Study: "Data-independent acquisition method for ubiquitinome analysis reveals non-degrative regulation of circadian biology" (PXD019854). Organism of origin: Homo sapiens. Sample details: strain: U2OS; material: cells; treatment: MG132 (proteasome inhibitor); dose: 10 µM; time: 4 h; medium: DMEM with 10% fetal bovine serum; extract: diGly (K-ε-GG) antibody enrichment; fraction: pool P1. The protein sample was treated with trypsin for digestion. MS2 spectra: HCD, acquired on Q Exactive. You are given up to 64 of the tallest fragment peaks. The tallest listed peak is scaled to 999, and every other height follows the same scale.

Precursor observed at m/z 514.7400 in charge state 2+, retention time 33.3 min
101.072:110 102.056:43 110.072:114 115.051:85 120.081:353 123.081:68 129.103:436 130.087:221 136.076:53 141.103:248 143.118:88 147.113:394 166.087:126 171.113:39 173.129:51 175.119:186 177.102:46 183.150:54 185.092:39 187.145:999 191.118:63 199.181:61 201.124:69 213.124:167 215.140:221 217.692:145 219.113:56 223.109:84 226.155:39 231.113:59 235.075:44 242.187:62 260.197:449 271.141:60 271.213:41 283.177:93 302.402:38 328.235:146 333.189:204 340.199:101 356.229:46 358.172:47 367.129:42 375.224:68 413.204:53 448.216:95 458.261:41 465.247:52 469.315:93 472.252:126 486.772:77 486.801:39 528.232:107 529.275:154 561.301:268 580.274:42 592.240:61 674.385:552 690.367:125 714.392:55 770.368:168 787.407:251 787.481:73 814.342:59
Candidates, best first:
  TLSM[Oxidation]DK[GG]GF - 0.99
Modifications: oxidation on M4 and a diglycine remnant of ubiquitin on K6
Elemental formula: C43H69N11O16S
Precursor error: +1.0 ppm
Intensity explained: 24%
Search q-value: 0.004
Stretches of unproven order: T1-L2, S3-M4
Fragment assignments: 187.145 is a2; 120.081 is Imm-F; 215.140 is b2; 166.087 is y1; 448.216 is y3-NH3; 223.109 is y2; 592.240 is internal SM[Oxidation]DK[GG]; 814.342 is y6; 465.247 is y3; 580.274 is y4